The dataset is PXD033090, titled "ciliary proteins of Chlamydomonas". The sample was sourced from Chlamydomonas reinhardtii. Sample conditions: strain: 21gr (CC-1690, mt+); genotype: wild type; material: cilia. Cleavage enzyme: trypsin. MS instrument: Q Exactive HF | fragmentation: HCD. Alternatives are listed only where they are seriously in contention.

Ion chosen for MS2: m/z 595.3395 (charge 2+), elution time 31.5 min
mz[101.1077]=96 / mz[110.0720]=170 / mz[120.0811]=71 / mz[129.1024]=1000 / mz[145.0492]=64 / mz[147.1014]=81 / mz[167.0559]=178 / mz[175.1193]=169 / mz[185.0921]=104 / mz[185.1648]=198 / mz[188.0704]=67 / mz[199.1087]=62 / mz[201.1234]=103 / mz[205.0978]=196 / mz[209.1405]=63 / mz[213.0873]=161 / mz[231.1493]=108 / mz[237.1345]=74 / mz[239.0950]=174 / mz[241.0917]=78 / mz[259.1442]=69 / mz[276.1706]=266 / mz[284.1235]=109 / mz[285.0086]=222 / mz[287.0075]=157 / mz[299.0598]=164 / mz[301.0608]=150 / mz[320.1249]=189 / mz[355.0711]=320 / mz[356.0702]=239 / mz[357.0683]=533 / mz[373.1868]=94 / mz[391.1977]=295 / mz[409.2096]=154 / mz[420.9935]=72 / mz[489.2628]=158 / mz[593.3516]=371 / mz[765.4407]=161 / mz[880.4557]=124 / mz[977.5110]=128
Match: LVPDATPAHIR
How sure: confident, 99%
Mods: none
Chemical formula: C53H88N16O15
Monoisotopic mass: 1188.6615 Da
Precursor mass error: +2.5 ppm
Matched intensity: 22%
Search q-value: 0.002
Residues the ladder does not order: L1-V2, A5-T6, P7-I10
Peaks accounted for: 593.3516 (y5); 185.1648 (a2); 110.0720 (immonium H); 175.1193 (y1); 765.4407 (y7); 489.2628 (y9(2+)); 977.5110 (y9); 880.4557 (y8); 284.1235 (int. PDA)